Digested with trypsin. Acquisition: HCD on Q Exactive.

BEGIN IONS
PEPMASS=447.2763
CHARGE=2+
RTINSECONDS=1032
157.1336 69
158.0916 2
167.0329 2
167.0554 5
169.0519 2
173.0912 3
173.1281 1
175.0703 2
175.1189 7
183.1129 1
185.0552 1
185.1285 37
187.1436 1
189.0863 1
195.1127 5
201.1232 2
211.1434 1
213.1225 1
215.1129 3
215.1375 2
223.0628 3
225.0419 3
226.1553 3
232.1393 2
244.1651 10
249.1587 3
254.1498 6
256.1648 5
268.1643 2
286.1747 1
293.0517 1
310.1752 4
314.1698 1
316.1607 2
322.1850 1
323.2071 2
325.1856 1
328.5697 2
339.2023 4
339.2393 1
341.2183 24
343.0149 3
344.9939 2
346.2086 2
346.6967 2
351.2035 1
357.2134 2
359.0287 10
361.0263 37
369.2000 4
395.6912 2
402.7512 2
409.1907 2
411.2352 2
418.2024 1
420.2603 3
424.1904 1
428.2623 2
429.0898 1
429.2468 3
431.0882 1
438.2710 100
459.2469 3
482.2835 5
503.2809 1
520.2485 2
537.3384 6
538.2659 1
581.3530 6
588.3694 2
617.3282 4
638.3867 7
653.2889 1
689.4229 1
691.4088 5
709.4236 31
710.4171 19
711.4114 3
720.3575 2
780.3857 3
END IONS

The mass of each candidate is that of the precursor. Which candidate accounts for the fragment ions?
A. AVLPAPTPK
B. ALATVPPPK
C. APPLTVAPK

It's B: ALATVPPPK. The number of matched b and y ions is 1 for A, 9 for B and 1 for C.

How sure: very high, 99%
Explained peaks:
157.1336,a(2)
173.0912,int. AT
173.1281,int. TV-28
183.1129,int. TV-18
185.1285,b(2)
195.1127,int. PP
201.1232,int. TV
226.1553,y(2)-18
244.1651,y(2)
256.1648,b(3)
268.1643,int. LAT-18
286.1747,int. LAT
323.2071,y(3)-18
339.2023,b(4)-18
341.2183,y(3)
346.2086,y(7)-18^2
357.2134,b(4)
402.7512,y(8)-18^2
420.2603,y(4)-18
438.2710,y(4)
537.3384,y(5)
638.3867,y(6)
691.4088,y(7)-18
709.4236,y(7)
Probably co-isolated: ALEVIHGR [z=2] - y(1) 175.1189, y(2) 232.1393, b(3) 314.1698, y(3) 369.2000, y(4) 482.2835, y(5) 581.3530